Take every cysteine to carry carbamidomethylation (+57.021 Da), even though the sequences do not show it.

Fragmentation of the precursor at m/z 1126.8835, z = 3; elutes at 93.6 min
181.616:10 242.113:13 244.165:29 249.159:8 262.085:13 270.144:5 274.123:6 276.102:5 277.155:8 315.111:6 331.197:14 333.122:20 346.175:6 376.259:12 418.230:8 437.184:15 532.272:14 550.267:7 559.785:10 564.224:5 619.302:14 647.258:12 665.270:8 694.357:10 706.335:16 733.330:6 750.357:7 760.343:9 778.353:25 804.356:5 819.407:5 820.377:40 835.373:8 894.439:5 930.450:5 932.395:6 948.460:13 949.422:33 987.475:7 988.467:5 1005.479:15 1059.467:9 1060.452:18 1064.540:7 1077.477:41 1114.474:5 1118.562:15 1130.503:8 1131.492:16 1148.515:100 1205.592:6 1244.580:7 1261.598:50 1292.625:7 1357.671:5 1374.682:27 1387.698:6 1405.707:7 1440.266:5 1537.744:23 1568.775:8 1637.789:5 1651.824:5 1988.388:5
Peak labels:
- 244.165: y2
- 249.159: int LY-CO
- 262.085: b2
- 274.123: int CL
- 277.155: int LY
- 315.111: b3-H2O
- 331.197: y3
- 333.122: b3
- 418.230: y4
- 437.184: int LYC
- 532.272: y5
- 550.267: int LYCL
- 619.302: y6
- 647.258: b7-H2O
- 665.270: b7
- 706.335: y7
- 750.357: a8
- 760.343: b8-H2O
- 778.353: b8
- 820.377: y8
- 835.373: b9
- 930.450: b10-H2O
- 932.395: y9-NH3
- 948.460: b10
- 949.422: y9
- 1005.479: b11
- 1059.467: y10-H2O
- 1060.452: y10-NH3
- 1077.477: y10
- 1118.562: b12
- 1130.503: y11-H2O
- 1131.492: y11-NH3
- 1148.515: y11
- 1205.592: b13
- 1244.580: y12-NH3
- 1261.598: y12
- 1292.625: b14
- 1374.682: y13
- 1387.698: b15-H2O
- 1405.707: b15
- 1537.744: y14
- 1568.775: b16
Best hit: TCAFGGAIGLGISSLYCLYLIAQENSSNSSPK, probability 99%
Chemical formula: C147H232N38O49S2
Calculated monoisotopic mass: 3377.6272 Da
Precursor error: +0.4 ppm
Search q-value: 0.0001
Source protein: SD19278p (Tim23, Q8MRW1)
Position in protein: 173-204
Protein's organism: Drosophila melanogaster
Stretches of unproven order: T1-C2, F4-A7, C17-L18, P31-K32

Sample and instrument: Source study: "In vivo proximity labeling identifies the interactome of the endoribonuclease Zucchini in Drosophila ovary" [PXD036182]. Material from Drosophila melanogaster was analysed. Sample conditions: material: ovary; genotype: transgenic Zucchini-TurboID; treatment: bait: Zucchini-TurboID; extract: streptavidin-enriched biotinylated peptides. The protein sample was treated with trypsin for digestion. Setup: Orbitrap Eclipse, HCD.